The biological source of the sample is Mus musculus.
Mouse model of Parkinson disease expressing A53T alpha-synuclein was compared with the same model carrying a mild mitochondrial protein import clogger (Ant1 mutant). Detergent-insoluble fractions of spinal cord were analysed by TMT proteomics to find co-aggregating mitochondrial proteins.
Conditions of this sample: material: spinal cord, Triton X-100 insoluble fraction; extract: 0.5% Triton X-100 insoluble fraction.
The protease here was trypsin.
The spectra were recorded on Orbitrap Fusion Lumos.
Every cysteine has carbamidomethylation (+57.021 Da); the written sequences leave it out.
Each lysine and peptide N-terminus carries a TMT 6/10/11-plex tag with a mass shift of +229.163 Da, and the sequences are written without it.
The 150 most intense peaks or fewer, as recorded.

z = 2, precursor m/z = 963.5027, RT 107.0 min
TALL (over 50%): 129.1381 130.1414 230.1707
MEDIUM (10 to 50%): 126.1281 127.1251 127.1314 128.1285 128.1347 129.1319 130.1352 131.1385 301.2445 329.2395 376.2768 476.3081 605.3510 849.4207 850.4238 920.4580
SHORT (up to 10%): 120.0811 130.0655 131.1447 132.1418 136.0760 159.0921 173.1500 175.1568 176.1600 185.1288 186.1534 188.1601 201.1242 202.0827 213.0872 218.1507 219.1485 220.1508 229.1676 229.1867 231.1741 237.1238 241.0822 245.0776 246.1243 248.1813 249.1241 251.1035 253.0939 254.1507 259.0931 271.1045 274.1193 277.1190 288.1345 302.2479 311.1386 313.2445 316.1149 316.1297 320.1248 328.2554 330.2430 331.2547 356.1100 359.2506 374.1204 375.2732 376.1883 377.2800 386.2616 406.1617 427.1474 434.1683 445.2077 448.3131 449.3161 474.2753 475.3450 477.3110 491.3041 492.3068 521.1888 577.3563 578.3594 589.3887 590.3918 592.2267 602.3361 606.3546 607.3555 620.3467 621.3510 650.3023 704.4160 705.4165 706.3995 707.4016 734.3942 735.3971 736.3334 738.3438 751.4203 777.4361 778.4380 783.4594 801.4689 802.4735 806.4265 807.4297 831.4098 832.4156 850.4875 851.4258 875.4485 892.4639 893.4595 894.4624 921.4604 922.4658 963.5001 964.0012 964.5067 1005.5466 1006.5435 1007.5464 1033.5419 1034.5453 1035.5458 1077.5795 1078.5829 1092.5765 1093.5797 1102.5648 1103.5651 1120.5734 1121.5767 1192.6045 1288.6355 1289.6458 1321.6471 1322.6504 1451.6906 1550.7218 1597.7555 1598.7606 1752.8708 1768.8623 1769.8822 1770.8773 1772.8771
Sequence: VFEEDALSWEDK
Confidence: firm, 99%
Close rivals: none close
Chemical formula: C82[13C]8H134N16[15N]2O28; Calculated mass: 1924.9824 Da; Error: +4.4 ppm; Intensity explained: 91%; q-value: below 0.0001; Protein match: Cytoplasmic dynein 1 heavy chain 1 (Dync1h1, Q9JHU4); Taxon: Mus musculus; Neutral mass: 1924.991 Da; Order not fixed by the main ion series: none
Annotated peaks: 120.0811 immonium F; 126.1281 reporter ion; 127.1251 reporter ion; 127.1314 reporter ion; 128.1285 reporter ion; 128.1347 reporter ion; 129.1319 reporter ion; 129.1381 reporter ion; 130.1352 reporter ion; 130.1414 reporter ion; 131.1385 reporter ion; 131.1447 reporter ion; 132.1418 reporter ion isotope; 159.0921 immonium W; 185.1288 internal AL; 201.1242 internal LS; 230.1707 tag ion; 231.1741 tag ion isotope; 241.0822 internal EE-H2O; 245.0776 internal ED; 246.1243 internal SW-CO; 249.1241 internal FE-CO; 259.0931 internal EE; 274.1193 internal SW; 277.1190 internal FE; 288.1345 internal WE-CO; 301.2445 a1; 302.2479 a1 isotope; 316.1149 internal EDA; 316.1297 internal WE; 329.2395 b1; 330.2430 b1 isotope; 356.1100 internal EED-H2O; 359.2506 y1-NH3; 374.1204 internal EED; 376.2768 y1; 377.2800 y1 isotope; 406.1617 internal FEE; 448.3131 a2; 449.3161 a2 isotope; 474.2753 y2-NH3; 476.3081 b2; 477.3110 b2 isotope; 491.3041 y2; 492.3068 y2 isotope; 521.1888 internal FEED; 577.3563 a3; 578.3594 a3 isotope; 602.3361 y3-H2O; 605.3510 b3; 606.3546 b3 isotope; 607.3555 b3 2nd isotope; 620.3467 y3; 621.3510 y3 isotope; 706.3995 a4; 707.4016 a4 isotope; 734.3942 b4; 735.3971 b4 isotope; 806.4265 y4; 807.4297 y4 isotope; 831.4098 b5-H2O; 832.4156 b5-H2O isotope; 849.4207 b5; 850.4238 b5 isotope; 851.4258 b5 2nd isotope; 875.4485 y5-H2O; 892.4639 a6; 893.4595 y5; 894.4624 y5 isotope; 920.4580 b6; 921.4604 b6 isotope; 922.4658 b6 2nd isotope; 963.5001 precursor++; 964.0012 precursor++ isotope; 964.5067 precursor++ 2nd isotope; 1005.5466 a7; 1006.5435 y6; 1007.5464 y6 isotope; 1033.5419 b7; 1034.5453 b7 isotope; 1035.5458 b7 2nd isotope; 1077.5795 y7; 1078.5829 y7 isotope; 1092.5765 a8; 1093.5797 a8 isotope; 1102.5648 b8-H2O; 1103.5651 b8-H2O isotope; 1120.5734 b8; 1121.5767 b8 isotope; 1192.6045 y8; 1288.6355 b9-H2O; 1289.6458 b9-H2O isotope; 1321.6471 y9; 1322.6504 y9 isotope; 1550.7218 b11; 1597.7555 y11; 1598.7606 y11 isotope